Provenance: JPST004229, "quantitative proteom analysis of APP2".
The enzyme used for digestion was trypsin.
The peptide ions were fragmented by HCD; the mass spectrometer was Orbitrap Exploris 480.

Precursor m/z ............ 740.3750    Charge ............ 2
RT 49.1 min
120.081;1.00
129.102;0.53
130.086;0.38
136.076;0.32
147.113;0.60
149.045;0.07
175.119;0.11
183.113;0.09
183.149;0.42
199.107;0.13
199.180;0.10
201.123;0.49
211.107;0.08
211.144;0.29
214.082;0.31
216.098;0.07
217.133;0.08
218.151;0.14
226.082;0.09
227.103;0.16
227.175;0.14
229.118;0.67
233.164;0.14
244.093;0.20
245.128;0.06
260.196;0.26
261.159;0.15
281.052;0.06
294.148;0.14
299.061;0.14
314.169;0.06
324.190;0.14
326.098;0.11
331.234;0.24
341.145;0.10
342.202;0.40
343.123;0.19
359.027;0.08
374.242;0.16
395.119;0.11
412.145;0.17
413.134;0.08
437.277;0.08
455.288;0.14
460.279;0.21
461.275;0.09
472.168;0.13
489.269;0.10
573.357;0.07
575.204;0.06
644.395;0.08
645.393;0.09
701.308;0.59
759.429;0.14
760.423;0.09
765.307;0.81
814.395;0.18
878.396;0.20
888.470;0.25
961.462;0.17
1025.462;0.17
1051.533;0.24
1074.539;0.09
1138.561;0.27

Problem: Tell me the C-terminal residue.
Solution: Lysine, written K.

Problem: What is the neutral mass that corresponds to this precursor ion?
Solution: 1478.735 Da, obtained as 2 × (m/z − 1.00728).

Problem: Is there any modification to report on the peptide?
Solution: Yes, record oxidation on M12.

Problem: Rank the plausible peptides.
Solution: EVILFLPSGDDM[Oxidation]K, probability 99%

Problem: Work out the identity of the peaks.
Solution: 120.081 = Imm-F, 129.102 = y1-18, 130.086 = y1-17, 147.113 = y1, 183.149 = int LP-28, 199.180 = int IL-28, 201.123 = a2, 211.107 = b2-18, 211.144 = int LP, 227.175 = int IL, 229.118 = b2, 233.164 = int LF-28, 261.159 = int LF, 294.148 = y2, 324.190 = b3-18, 342.202 = b3, 374.242 = int ILF, 437.277 = b4-18, 455.288 = b4, 472.168 = int PSGDD, 701.308 = y7-64, 765.307 = y7, 814.395 = y8-64, 878.396 = y8, 961.462 = y9-64, 1025.462 = y9, 1074.539 = y10-64

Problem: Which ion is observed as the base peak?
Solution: Identity of m/z 120.081: Imm-F - the immonium ion of phenylalanine.

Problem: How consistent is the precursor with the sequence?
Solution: Error +1.9 ppm vs. calculated m/z 740.3736.

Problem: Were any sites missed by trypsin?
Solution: It has none.

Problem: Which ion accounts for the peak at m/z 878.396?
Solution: You are looking at y8 at m/z 878.396, which corresponds to the last 8 residues (LPSGDDMK), charge 1+.